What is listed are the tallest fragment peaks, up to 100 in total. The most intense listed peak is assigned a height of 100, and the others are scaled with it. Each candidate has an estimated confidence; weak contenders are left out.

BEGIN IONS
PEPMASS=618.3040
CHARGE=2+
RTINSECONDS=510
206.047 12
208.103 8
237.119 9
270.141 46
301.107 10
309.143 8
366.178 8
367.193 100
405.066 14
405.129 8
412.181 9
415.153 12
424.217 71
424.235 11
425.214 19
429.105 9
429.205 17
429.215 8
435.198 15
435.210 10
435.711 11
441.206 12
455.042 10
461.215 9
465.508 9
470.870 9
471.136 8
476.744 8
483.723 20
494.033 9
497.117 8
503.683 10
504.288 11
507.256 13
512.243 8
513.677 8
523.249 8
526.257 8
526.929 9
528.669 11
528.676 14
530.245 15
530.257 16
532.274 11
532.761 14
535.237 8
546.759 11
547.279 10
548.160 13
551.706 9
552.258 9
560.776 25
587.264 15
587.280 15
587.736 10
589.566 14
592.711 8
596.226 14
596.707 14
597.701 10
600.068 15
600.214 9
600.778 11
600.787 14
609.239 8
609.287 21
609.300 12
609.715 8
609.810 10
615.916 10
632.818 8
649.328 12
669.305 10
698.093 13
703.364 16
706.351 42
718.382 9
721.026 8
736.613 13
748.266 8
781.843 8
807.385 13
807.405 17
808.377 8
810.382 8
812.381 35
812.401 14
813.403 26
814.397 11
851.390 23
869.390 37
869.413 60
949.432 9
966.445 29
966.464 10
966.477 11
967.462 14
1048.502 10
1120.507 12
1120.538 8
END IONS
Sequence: KNGETGPQGPPGP
Confidence in the match: firm, 99%
Theoretical neutral mass: 1234.5942 Da
Mass error: -0.6 ppm
Cleavages seen: 7 of 12
Protein: Collagen alpha-1(III) chain (Col3a1, P08121)
Residues: 609-621
Neutral mass: 1234.593 Da
Stretches of unproven order: K1-E4, P7-Q8, P11-G12
Ions assigned:
270.141: y3
367.193: y4
412.181: b4-NH3
424.217: y5
429.205: b4
435.210: b9++
435.711: b9++ M+1
512.243: b5-H2O
523.249: b11-H2O++
530.257: b5
552.258: b12-NH3++
560.776: b12++
587.280: b6
609.300: p-H2O++
649.328: y7
706.351: y8
807.405: y9
812.381: b8
851.390: b9-H2O
869.413: b9
949.432: b10-NH3
966.464: b10
1120.538: b12

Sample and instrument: The sample was sourced from Mus musculus. Sample details: material: plasma; extract: endogenous peptide extract. Proteolytic digestion was not part of the sample preparation. These spectra were measured on timsTOF HT.